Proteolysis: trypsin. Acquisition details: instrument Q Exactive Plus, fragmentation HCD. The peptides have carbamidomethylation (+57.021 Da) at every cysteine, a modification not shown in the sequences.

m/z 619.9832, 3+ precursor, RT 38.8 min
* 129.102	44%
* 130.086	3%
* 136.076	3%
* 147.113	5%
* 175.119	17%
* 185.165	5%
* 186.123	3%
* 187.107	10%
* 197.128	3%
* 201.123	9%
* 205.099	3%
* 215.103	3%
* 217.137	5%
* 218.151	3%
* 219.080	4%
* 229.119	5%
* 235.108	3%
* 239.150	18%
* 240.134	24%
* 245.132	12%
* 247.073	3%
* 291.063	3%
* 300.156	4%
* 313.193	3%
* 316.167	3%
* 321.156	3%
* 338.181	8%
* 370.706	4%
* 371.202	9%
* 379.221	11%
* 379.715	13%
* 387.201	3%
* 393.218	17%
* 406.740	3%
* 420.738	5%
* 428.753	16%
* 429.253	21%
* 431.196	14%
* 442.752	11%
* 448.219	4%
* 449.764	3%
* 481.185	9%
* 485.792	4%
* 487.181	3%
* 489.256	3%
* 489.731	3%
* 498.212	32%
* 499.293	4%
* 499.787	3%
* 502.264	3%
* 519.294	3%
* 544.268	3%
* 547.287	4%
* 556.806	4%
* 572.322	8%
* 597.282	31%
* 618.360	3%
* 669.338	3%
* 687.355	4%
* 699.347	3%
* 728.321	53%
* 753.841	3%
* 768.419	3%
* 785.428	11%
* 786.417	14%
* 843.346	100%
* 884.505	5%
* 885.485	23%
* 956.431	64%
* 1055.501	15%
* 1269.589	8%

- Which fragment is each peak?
  - immonium Y, 136.076
- y_1, 175.119
- GK internal, 186.123
- DV-CO internal, 187.107
- ID-CO internal, 201.123
- FG internal, 205.099
- DV internal, 215.103
- DM-CO internal, 219.080
- ID internal, 229.119
- b_2-H2O, 239.150
- b_2-NH3, 240.134
- DM internal, 247.073
- y_2-NH3, 321.156
- y_2, 338.181
- b_3-NH3, 387.201
- b_7-H2O²⁺, 393.218
- b_8-H2O²⁺, 442.752
- FGKD internal, 448.219
- y_3-NH3, 481.185
- y_3, 498.212
- b_9-H2O²⁺, 499.293
- b_9-NH3²⁺, 499.787
- b_10-H2O²⁺, 556.806
- b_5-NH3, 572.322
- y_4, 597.282
- y_11²⁺, 699.347
- y_5, 728.321
- b_7-H2O, 785.428
- b_7-NH3, 786.417
- y_6, 843.346
- b_8-H2O, 884.505
- b_8-NH3, 885.485
- y_7, 956.431
- y_8, 1055.501
- y_10, 1269.589

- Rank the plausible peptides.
  #1 QKFGKDVVIDMVCYR: confident

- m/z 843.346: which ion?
  That peak, m/z 843.346, is y_6: the last 6 residues (DMVCYR), charge 1+.

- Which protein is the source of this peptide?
  2-oxoglutarate dehydrogenase E1 component (sucA, A0A0H3C4B5), residues 481 to 495.

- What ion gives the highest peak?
  It is y_6 at m/z 843.346: the last 6 residues (DMVCYR), charge 1+.

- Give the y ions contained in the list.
  y1, y2, y3, y4, y5, y6, y7, y8, y10 and y11.